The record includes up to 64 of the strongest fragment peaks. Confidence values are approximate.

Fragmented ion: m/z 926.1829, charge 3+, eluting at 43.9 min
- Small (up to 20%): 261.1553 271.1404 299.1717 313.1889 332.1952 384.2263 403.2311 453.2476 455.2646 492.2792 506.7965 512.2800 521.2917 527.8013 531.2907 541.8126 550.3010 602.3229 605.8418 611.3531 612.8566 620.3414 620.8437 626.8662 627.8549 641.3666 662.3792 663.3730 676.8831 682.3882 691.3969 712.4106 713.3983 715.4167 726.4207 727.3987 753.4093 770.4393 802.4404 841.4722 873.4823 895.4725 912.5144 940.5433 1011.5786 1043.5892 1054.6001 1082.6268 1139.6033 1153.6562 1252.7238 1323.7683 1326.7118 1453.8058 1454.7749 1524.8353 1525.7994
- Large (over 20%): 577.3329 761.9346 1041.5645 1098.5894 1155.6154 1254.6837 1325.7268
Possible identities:
1. VKSQDVLAVAAAVAQAVGGPAASLAGAAANK - very strong
Modifications: none; Theoretical neutral mass: 2775.5243 Da; Share of listed intensity explained: 76%; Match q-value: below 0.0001; Neutral mass: 2775.527 Da; Order not shown by the fragments: V1-L7, P20-A21, G26-A27, N30-K31
Peak assignments:
  261.16 y2
  271.14 internal AQA
  299.17 internal VAQ
  313.19 internal AVAA
  332.20 y3
  403.23 y4
  512.28 y12-H2O^2+
  521.29 y12^2+
  531.29 y6
  541.81 b11^2+
  577.33 b12^2+
  602.32 y7
  626.87 b13^2+
  627.85 y15^2+
  662.38 b14^2+
  663.37 y16^2+
  715.42 y8
  726.42 b15^2+
  727.40 y17^2+
  753.41 b7-NH3
  761.93 b16^2+
  770.44 b7
  802.44 y9
  841.47 b8
  873.48 y10
  940.54 b9
  1011.58 b10
  1041.56 y12
  1082.63 b11
  1098.59 y13
  1153.66 b12
  1155.62 y14
  1252.72 b13
  1254.68 y15
  1323.77 b14
  1325.73 y16
  1524.84 y18

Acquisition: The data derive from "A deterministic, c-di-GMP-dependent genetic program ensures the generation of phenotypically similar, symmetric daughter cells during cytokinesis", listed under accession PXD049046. organism=Myxococcus xanthus. The sample: material: cells; treatment: biotin 100 µM and cephalexin 35 µg/ml; time: 4 h; medium: 1% CTT liquid medium; extract: streptavidin enrichment of biotinylated proteins, on-bead tryptic digest. The proteins had been digested by trypsin. Instrument and fragmentation method: Orbitrap Exploris 480, HCD.